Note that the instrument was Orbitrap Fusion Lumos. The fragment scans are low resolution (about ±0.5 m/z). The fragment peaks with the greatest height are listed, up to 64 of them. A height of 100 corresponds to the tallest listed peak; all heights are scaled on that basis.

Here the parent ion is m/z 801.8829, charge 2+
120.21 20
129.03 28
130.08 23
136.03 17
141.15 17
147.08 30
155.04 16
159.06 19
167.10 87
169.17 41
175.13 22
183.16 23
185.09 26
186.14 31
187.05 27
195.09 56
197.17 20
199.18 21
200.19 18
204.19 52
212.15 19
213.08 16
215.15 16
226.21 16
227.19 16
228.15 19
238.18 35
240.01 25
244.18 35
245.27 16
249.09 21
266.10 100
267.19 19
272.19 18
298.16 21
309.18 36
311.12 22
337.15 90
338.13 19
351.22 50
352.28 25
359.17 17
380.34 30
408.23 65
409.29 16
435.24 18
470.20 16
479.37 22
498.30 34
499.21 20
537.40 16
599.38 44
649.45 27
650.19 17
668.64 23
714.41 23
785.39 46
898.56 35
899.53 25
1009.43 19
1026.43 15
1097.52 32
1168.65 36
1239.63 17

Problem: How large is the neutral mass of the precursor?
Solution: Neutral mass = 2 × (m/z − 1.00728) = 1601.751 Da.

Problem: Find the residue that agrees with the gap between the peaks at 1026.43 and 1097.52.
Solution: The residue mass of alanine (A) is 71.04, which matches the gap of 71.09.

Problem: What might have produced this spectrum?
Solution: VS(+79.97)PAAAQLADTFFGK
Confidence: almost certain, 99%

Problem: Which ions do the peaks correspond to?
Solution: 266.10 (b3-98), 337.15 (b4-98), 408.23 (b5-98), 204.19 (y2), 351.22 (y3), 785.39 (y7), 599.38 (y5), 169.17 (b2-98), 1168.65 (y11), 898.56 (y8), 498.30 (y4), 1097.52 (y10), 186.14 (y2-18), 147.08 (y1), 129.03 (y1-18), 899.53 (y8+i), 714.41 (y6), 479.37 (b6-98), 249.09 (b2-18), 120.21 (Imm-F), 435.24 (b4), 1239.63 (y12), 409.29 (b5-98+i), 1026.43 (y9)